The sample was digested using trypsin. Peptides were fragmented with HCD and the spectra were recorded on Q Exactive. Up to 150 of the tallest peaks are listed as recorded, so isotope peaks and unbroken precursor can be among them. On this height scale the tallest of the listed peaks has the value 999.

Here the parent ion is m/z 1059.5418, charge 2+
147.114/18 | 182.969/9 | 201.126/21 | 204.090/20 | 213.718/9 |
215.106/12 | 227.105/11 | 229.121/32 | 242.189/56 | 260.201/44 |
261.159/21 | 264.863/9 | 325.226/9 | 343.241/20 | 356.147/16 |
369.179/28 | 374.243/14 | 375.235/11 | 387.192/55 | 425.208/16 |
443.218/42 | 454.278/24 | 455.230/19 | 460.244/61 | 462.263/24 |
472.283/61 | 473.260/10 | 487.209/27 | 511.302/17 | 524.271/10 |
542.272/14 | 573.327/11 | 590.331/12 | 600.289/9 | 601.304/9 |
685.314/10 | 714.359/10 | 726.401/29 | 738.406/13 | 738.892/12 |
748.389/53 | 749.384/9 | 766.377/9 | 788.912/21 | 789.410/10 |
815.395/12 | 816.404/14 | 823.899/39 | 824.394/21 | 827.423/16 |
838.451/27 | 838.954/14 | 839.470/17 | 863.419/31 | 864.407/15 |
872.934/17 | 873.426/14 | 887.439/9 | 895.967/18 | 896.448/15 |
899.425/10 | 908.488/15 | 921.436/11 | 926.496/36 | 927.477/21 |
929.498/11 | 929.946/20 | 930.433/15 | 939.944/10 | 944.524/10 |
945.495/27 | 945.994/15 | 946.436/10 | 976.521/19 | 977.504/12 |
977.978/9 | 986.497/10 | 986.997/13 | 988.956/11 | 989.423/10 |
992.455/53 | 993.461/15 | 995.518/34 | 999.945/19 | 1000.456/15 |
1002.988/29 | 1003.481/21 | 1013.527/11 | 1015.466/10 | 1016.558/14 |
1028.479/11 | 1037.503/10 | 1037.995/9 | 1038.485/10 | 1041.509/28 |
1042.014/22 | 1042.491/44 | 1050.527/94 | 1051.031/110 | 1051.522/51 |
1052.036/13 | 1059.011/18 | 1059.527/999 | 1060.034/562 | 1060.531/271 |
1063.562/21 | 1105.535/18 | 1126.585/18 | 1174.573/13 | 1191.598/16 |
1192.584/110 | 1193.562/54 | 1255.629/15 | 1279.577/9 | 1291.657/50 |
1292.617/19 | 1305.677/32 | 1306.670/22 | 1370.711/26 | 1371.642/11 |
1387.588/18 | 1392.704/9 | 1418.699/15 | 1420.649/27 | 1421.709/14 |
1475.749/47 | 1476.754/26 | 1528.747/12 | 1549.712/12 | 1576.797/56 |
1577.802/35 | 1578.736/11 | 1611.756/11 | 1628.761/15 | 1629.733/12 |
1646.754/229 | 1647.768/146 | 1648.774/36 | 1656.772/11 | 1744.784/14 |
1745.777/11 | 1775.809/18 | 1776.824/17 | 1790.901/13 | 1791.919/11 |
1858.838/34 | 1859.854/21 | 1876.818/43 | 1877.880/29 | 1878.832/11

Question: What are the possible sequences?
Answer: LKTEPEEVSIEDSAQSDLK - very high

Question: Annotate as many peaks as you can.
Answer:
| m/z | ion |
|---|---|
| 147.114 | y(1)+ |
| 260.201 | y(2)+ |
| 462.263 | y(4)+ |
| 590.331 | y(5)+ |
| 748.389 | y(7)+ |
| 863.419 | y(8)+ |
| 992.455 | y(9)+ |
| 1105.535 | y(10)+ |
| 1192.584 | y(11)+ |
| 1291.657 | y(12)+ |
| 1549.712 | y(14)+ |
| 1646.754 | y(15)+ |
| 823.899 | y(15)++ |
| 1775.809 | y(16)+ |
| 1002.988 | y(18)++ |
| 242.189 | b(2)+ |
| 343.241 | b(3)+ |
| 472.283 | b(4)+ |
| 827.423 | b(7)+ |
| 926.496 | b(8)+ |
| 1013.527 | b(9)+ |
| 1126.585 | b(10)+ |
| 1255.629 | b(11)+ |
| 1528.747 | b(14)+ |
| 1656.772 | b(15)+ |
| 1858.838 | b(17)+ |
| 929.946 | b(17)++ |
| 986.497 | b(18)++ |
| 1174.573 | y(11)-H2O+ |
| 766.377 | y(14)-H2O++ |
| 1628.761 | y(15)-H2O+ |
| 1629.733 | y(15)-NH3+ |
| 815.395 | y(15)-NH3++ |
| 930.433 | y(17)-NH3++ |
| 325.226 | b(3)-H2O+ |
| 454.278 | b(4)-H2O+ |
| 908.488 | b(8)-H2O+ |
| 995.518 | b(9)-H2O+ |
| 921.436 | b(17)-NH3++ |
| 977.978 | b(18)-NH3++ |
| 1050.527 | prec-H2O++ |
| 201.126 | internal-SI |
| 227.105 | internal-EP |
| 229.121 | internal-EV |
| 356.147 | internal-EPE |
| 824.394 | y(15)++ isotope |
| 986.997 | b(18)++ isotope |
| 993.461 | y(9)+ isotope |
| 1003.481 | y(18)++ isotope |
| 1051.031 | prec-H2O++ isotope |
| 1647.768 | y(15)+ isotope |
| 1648.774 | y(15)+ 2nd isotope |
| 1776.824 | y(16)+ isotope |
| 1859.854 | b(17)+ isotope |

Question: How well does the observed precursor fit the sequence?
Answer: From the calculated m/z, 1059.5261, an error of +14.9 ppm follows.